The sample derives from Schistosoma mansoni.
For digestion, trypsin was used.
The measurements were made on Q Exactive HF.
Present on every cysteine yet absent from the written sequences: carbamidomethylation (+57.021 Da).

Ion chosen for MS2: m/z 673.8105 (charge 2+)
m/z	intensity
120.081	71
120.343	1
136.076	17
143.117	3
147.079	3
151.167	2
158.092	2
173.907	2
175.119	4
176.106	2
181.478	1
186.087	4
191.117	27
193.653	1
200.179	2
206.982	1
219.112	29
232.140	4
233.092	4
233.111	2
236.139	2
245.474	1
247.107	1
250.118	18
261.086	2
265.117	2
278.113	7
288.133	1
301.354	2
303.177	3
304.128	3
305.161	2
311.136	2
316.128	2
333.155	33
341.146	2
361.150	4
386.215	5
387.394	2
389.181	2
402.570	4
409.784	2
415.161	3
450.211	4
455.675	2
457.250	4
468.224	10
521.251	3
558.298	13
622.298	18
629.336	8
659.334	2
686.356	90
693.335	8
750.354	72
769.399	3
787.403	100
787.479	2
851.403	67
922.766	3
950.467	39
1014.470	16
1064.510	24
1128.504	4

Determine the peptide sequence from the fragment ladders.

The 2+ precursor ion, m/z 673.8105, has neutral mass 1345.606 Da.

y-ion series, C-terminus onward, starting at 19.018 (water plus a proton):
y1 175.119: +156.101 = R
y2 232.140: +57.021 = G
y3 303.177: +71.037 = A
y4 450.211: +147.034 = M(+15.99)
y5 521.251: +71.040 = A
y6 622.298: +101.047 = T
y7 693.335: +71.037 = A
y8 750.354: +57.019 = G
y9 851.403: +101.049 = T
y10 1014.470: +163.067 = Y
y11 1128.504: +114.034 = N
End of the y ladder to MH+: 218.11 = maybe A + F; order not shown

b series, read from the N-terminus, starting from a proton (1.007):
b2 219.112: +218.105 = maybe A + F; order not shown
b3 333.155: +114.043 = N

The steps fix [218.105]NYTGATAM[Oxidation]AGR, where a mass stands for residues that they leave open.

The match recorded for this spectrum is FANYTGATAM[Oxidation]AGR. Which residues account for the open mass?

FA accounts for the 218.105 gap (calc. 218.106).
Total: 1345.608 Da calculated, 1345.606 Da from the precursor.

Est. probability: 99%
Fragment assignments: 175.119 (y1), 232.140 (y2), 303.177 (y3), 450.211 (y4), 521.251 (y5), 622.298 (y6), 693.335 (y7), 750.354 (y8), 851.403 (y9), 1014.470 (y10), 1128.504 (y11), 219.112 (b2), 333.155 (b3), 158.092 (y1-17), 386.215 (y4-64), 457.250 (y5-64), 558.298 (y6-64), 629.336 (y7-64), 686.356 (y8-64), 787.403 (y9-64), 950.467 (y10-64), 1064.510 (y11-64), 316.128 (b3-17), 191.117 (a2), 305.161 (a3), 186.087 (int AN), 247.107 (int YT-18), 250.118 (int NY-28), 265.117 (int YT), 278.113 (int NY), 120.081 (imm(F)), 136.076 (imm(Y))